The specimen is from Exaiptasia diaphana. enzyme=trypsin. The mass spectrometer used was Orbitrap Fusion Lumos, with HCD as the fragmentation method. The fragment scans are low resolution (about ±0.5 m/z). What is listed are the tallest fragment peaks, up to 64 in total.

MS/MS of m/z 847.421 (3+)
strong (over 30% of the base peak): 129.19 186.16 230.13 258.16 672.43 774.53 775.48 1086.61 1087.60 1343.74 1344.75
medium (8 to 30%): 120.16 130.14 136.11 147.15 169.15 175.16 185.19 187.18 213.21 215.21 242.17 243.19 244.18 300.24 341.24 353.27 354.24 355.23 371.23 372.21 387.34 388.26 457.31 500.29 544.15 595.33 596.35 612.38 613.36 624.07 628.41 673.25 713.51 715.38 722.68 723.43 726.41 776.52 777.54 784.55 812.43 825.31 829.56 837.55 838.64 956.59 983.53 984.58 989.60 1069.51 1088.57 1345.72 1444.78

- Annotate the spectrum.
  y1+ +K = 147.15 | y6+ = 774.53 | y8+ +SQ = 989.60 | y9+ +P = 1086.61 | y9++ = 544.15 | y10++ +C[Carbamidomethyl] = 624.07 | y11+ +P = 1343.74 | y11++ = 672.43 | y12+ +T = 1444.78 | b2+ +GQ = 186.16 | b3+ +G = 243.19 | b4+ +E = 372.21 | b6+ +LQ = 613.36 | b9+ +QLE = 983.53 | y1-H2O+ = 129.19 | b2-NH3+ = 169.15 | b4-NH3+ = 355.23 | b6-H2O+ = 595.33 | b6-NH3+ = 596.35 | b8-NH3+ = 837.55 | a3+ = 215.21 | a5+ = 457.31 | y6+ iso1 = 775.48 | b9+ iso1 = 984.58 | y9+ iso1 = 1087.60 | y11+ iso1 = 1344.75

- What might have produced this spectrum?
  GQGELQQLEITPC[Carbamidomethyl]PSQPC[Carbamidomethyl]ELKK
ID confidence: confident
Close rivals: n/a